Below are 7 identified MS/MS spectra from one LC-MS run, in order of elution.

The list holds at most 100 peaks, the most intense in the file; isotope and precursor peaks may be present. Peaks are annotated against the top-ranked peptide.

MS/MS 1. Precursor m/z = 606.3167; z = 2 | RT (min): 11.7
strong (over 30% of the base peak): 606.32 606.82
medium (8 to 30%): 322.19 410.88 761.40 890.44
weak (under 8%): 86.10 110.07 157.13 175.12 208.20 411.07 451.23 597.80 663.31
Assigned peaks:
86.10: immonium L/I
110.07: immonium H
157.13: a2
175.12: y1
322.19: y2
451.23: y3
597.80: parent-NH3^2
606.32: parent^2
606.82: parent^2 isotope
663.31: y5
761.40: b7
890.44: b8
Leading candidate: ALAHRPDEFR
Estimated probability: 0.90
Mods: none
Molecular formula: C53H82N18O15
Cleavages seen: 4 of 9
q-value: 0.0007
Neutral mass: 1210.619 Da

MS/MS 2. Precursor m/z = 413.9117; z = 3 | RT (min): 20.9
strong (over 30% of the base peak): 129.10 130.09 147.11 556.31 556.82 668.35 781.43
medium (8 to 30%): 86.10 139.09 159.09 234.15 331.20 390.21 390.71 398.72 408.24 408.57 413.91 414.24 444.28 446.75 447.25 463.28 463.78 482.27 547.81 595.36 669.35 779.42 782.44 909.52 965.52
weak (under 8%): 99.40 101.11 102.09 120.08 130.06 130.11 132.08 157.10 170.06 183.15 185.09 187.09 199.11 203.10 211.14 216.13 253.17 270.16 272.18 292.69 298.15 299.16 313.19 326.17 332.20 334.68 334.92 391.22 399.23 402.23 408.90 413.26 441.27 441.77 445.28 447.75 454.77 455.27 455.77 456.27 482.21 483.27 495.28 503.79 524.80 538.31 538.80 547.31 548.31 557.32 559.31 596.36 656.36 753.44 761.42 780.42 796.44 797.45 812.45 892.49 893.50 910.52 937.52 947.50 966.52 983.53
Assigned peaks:
86.10: immonium L/I
101.11: a1
129.10: y1-H2O
130.09: y1-NH3
130.11: y1-H2O isotope
147.11: y1
157.10: y3-H2O^2
159.09: immonium W
183.15: int LP-CO
185.09: int PS
211.14: int LP
216.13: y2-H2O
234.15: y2
292.69: b4^2
298.15: b2-NH3
299.16: b2-NH3 isotope
313.19: y3-H2O
326.17: int PDL
331.20: y3
332.20: y3 isotope
390.21: b6-NH3^2
390.71: b6-NH3^2 isotope
398.72: b6^2
399.23: b6^2 isotope
408.24: parent-NH3^3
408.57: parent-NH3^3 isotope
408.90: parent-NH3^3 2nd isotope
413.91: parent^3
414.24: parent^3 isotope
444.28: y4
445.28: y4 isotope
446.75: b7-NH3^2
447.25: b7-NH3^2 isotope
447.75: b7-NH3^2 2nd isotope
454.77: y8-NH3^2
455.27: b7^2
455.77: b7^2 isotope
456.27: int WIR
463.28: y8^2
463.78: y8^2 isotope
482.27: int IRPD
483.27: int IRPD isotope
495.28: b8-NH3^2
503.79: b8^2
538.31: b9-H2O^2
538.80: b9-NH3^2
547.31: b9^2
547.81: y9-NH3^2
548.31: y9-NH3^2 isotope
556.31: y9^2
556.82: y9^2 isotope
557.32: y9^2 2nd isotope
559.31: y5
656.36: y6
779.42: b6-NH3
780.42: b6-NH3 isotope
796.44: b6
797.45: b6 isotope
812.45: y7
892.49: b7-NH3
893.50: b7-NH3 isotope
909.52: b7
910.52: b7 isotope
Leading candidate: KWIRPDLPSK
Estimated probability: 0.99
Mods: none
Molecular formula: C58H94N16O14
Cleavages seen: 9 of 9
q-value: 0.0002
Neutral mass: 1238.713 Da

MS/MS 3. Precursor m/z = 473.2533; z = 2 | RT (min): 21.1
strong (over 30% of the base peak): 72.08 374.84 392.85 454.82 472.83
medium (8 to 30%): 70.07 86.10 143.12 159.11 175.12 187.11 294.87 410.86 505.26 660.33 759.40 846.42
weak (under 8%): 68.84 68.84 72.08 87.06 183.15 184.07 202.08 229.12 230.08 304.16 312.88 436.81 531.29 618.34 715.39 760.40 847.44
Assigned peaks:
72.08: immonium V
86.10: immonium L/I
87.06: immonium N
159.11: a2
175.12: y1
187.11: b2
304.16: y2
531.29: y4
660.33: y5
759.40: y6
760.40: y6 isotope
846.42: y7
Leading candidate: VSVENIER
Estimated probability: 0.99
Mods: none
Molecular formula: C39H68N12O15
Cleavages seen: 6 of 7
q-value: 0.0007
Neutral mass: 944.492 Da

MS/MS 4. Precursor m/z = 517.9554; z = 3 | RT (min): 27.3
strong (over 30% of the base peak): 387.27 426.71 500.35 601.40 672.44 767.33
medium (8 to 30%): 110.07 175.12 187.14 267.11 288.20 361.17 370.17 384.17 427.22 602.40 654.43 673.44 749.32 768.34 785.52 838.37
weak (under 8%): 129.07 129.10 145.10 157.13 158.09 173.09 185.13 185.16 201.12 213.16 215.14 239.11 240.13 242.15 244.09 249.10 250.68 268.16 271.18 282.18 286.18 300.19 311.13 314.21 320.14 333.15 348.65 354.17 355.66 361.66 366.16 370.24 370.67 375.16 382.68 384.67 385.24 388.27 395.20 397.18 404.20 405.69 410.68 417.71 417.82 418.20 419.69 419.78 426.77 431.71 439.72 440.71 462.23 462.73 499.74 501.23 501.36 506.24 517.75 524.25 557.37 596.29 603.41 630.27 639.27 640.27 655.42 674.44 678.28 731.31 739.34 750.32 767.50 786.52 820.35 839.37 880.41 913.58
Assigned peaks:
110.07: immonium H
129.07: int GA
145.10: int AT-CO
157.13: int AI-CO
158.09: y1-NH3
173.09: int AT
175.12: y1
185.13: int AI
185.16: int IV-CO
187.14: int TI-CO
213.16: int IV
215.14: int TI
239.11: a2
242.15: int GAI
244.09: int DGA
249.10: b2-H2O
250.68: y4^2
267.11: b2
268.16: int IAT-H2O
271.18: y2-NH3
286.18: int IAT
288.20: y2
311.13: b5-H2O^2
314.21: int TIV
320.14: b5^2
348.65: b6^2
370.24: y3-NH3
375.16: b7-H2O^2
384.17: b7^2
384.67: b7^2 isotope
385.24: int ATIV
387.27: y3
388.27: y3 isotope
395.20: b3
419.78: y8-H2O^2
431.71: b8-H2O^2
440.71: b8^2
500.35: y4
501.36: y4 isotope
506.24: b4-H2O
524.25: b4
601.40: y5
602.40: y5 isotope
603.41: y5 2nd isotope
639.27: b5
654.43: y6-H2O
672.44: y6
673.44: y6 isotope
674.44: y6 2nd isotope
678.28: b6-H2O
739.34: a7
749.32: b7-H2O
750.32: b7-H2O isotope
767.33: b7
768.34: b7 isotope
785.52: y7
786.52: y7 isotope
880.41: b8
913.58: y9
Leading candidate: HEKEDGAIATIVIR
Estimated probability: 0.99
Mods: none
Molecular formula: C67H114N20O22
Cleavages seen: 12 of 13
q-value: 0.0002
Neutral mass: 1550.844 Da

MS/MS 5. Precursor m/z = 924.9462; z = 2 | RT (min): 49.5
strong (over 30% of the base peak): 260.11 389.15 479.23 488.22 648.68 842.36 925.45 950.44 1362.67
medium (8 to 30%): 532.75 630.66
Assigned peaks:
260.11: b2
389.15: b3
479.23: y5
488.22: b4
Leading candidate: MQEVIANLQIDDGSGMK
Estimated probability: 0.90
Mods: none
Molecular formula: C76H129N21O28S2
Cleavages seen: 4 of 16
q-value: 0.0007
Neutral mass: 1847.878 Da

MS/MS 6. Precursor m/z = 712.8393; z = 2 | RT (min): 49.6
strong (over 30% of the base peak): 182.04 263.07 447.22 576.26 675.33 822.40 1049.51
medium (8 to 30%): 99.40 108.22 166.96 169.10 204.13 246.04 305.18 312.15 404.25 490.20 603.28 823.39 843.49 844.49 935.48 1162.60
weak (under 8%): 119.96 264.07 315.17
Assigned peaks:
204.13: y2
263.07: b2
264.07: b2 isotope
312.15: b3-CH4SO
315.17: y3-H2O
447.22: y4
490.20: b4
576.26: y5
603.28: b5
675.33: y6
822.40: y7
823.39: y7 isotope
935.48: y8
1049.51: y9
1162.60: y10
Leading candidate: DM[Oxidation]LNLFVENEGK
Estimated probability: 0.99
Mods: oxidation on M2
Molecular formula: C61H97N15O22S
Cleavages seen: 8 of 11
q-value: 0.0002
Neutral mass: 1423.664 Da

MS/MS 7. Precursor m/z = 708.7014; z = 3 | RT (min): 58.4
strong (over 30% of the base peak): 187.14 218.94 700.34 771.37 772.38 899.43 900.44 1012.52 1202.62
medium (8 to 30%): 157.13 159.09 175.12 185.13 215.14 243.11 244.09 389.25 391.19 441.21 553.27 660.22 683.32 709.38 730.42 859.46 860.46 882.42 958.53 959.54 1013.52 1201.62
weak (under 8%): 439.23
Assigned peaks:
157.13: a2
175.12: y1
185.13: b2
243.11: int QN
439.23: y3
441.21: y7-H2O^2
553.27: y4
683.32: y5-NH3
700.34: y5
771.37: y6
882.42: y7-NH3
899.43: y7
900.44: y7 isotope
1012.52: y8
1013.52: y8 isotope
Leading candidate: LANSLSGVQNQLQAFNTYR
Estimated probability: 0.90
Mods: none
Molecular formula: C92H146N28O30
Cleavages seen: 8 of 18
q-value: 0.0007
Neutral mass: 2123.082 Da

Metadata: The sample comes from Xenopus laevis. The enzyme used for digestion was trypsin. Acquisition instrument: Q Exactive Plus.